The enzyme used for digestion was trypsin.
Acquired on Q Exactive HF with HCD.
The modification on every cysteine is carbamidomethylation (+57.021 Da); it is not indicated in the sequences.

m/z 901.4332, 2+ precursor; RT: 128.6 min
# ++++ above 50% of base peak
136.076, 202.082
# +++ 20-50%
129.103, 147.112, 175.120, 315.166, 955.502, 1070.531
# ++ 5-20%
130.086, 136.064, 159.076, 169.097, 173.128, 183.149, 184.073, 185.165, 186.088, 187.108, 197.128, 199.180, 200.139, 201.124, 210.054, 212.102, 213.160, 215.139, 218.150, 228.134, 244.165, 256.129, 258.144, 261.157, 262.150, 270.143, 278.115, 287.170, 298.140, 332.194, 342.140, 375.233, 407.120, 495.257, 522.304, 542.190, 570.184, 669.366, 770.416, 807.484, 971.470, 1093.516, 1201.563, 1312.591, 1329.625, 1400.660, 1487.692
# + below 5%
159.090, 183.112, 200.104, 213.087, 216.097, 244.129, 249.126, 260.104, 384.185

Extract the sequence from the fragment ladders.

Since the precursor at m/z 901.4332 has charge 2+, its neutral mass is 1800.852 Da.

y-ion series, C-terminus onward, starting at 19.018 (water plus a proton):
y1 175.120: +156.102 = R
y2 262.150: +87.030 = S
y3 375.233: +113.083 = L/I
y4 522.304: +147.071 = F
y5 669.366: +147.062 = F
y6 770.416: +101.050 = T
y8 955.502: +185.086 = possibly A + N, or G + Q (order not shown)
y9 1070.531: +115.029 = D
y10 1201.563: +131.032 = M
y11 1329.625: +128.062 = Q
y12 1400.660: +71.035 = A
y13 1487.692: +87.032 = S
MH+ - last y ion: 314.17 = possibly K + W (order not shown)

b series, N-terminal end first, starting from the mass of a proton (1.007):
b2 202.082: +201.075 = possibly N + S (order not shown)
b3 315.166: +113.084 = L/I

What the steps support is <gap 201.075>LSAQMD<gap 185.086>TFFLSR; they leave the rest open. L = Leu or Ile.

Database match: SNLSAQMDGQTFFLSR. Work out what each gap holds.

201.075: SN, 201.075 by calculation
185.086: GQ, 185.080 by calculation
Its calculated mass is 1800.846 Da, and the precursor gives 1800.852.

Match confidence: 99%
Fragment ions:
175.12: y1
262.15: y2
375.23: y3
522.30: y4
669.37: y5
770.42: y6
955.50: y8
1070.53: y9
1201.56: y10
1329.63: y11
1400.66: y12
1487.69: y13
202.08: b2
315.17: b3
1312.59: y11-NH3
184.07: b2-H2O
298.14: b3-NH3
384.19: b4-H2O
287.17: a3
495.26: int. FFLS